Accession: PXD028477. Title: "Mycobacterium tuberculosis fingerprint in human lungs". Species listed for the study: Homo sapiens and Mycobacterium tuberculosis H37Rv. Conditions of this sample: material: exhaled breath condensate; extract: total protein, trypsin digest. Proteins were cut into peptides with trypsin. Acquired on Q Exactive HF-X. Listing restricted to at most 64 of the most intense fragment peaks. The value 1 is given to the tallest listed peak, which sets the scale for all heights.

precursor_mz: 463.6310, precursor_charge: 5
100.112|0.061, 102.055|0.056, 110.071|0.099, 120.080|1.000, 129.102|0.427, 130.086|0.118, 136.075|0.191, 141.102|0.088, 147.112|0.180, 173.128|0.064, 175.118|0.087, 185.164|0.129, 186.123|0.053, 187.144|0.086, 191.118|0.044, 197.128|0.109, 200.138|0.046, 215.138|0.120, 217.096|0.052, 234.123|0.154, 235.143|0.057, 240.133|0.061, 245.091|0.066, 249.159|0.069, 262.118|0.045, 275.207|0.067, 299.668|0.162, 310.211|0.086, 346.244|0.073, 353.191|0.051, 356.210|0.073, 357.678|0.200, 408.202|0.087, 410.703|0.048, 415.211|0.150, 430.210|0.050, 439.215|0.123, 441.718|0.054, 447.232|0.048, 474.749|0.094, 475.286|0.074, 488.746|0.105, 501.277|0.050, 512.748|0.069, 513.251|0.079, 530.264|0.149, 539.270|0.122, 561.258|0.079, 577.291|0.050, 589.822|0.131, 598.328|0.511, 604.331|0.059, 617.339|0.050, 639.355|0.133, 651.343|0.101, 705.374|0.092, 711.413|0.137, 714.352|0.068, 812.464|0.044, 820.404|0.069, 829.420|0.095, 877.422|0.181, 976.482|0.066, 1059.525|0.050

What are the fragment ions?
147.112,y1 +K
275.207,y2 +K
346.244,y3 +A
475.286,y4 +E
604.331,y5 +E
705.374,y6 +T
353.191,y6++
820.404,y7 +D
410.703,y7++
877.422,y8 +G
439.215,y8++
512.748,y9++ +F
829.420,b7
415.211,b7++
976.482,b8 +F
488.746,b8++
539.270,b9++ +T
129.102,y1-H2O
130.086,y1-NH3
430.210,y8-H2O++
561.258,y10-NH3++
1059.525,b9-H2O
530.264,b9-H2O++
200.138,internal-AK
234.123,internal-NF-CO
262.118,internal-NF
102.055,imm E
110.071,imm H
120.080,imm F
136.075,imm Y
513.251,y9++ isotope

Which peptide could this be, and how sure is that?
KLYHSEAFTVNFGDTEEAKK
Confidence: 0.99
Competing matches: n/a

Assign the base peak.
The peak at m/z 120.080 comes from imm F, that is, the immonium ion of phenylalanine.

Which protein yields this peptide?
Alpha-1-antitrypsin (SERPINA1, P01009, Homo sapiens), residues 160 to 179.

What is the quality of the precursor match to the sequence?
The theoretical m/z is 463.6328, which gives an error of -3.9 ppm.

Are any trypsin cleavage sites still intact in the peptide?
2 (after K1 and K19).